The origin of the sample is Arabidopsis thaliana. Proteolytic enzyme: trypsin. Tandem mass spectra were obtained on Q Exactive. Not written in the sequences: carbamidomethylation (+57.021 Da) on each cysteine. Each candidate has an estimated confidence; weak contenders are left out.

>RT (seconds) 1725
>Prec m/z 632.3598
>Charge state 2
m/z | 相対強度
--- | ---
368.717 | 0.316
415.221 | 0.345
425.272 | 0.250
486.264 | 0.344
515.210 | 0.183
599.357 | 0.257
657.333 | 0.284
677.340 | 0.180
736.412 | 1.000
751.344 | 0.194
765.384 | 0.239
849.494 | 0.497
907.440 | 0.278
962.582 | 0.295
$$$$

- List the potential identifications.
  SDVLIHIANGPK, 0.99

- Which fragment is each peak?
  486.264 is y(5) | 599.357 is y(6) +I | 736.412 is y(7) +H | 962.582 is y(9) +LI | 415.221 is b(4) | 849.494 is b(8)

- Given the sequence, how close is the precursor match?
  Error +5.3 ppm vs. calculated m/z 632.3564.

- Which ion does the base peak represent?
  m/z 736.412 is due to y(7), that is, the last 7 residues (HIANGPK), charge 1+.

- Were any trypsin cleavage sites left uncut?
  None were missed.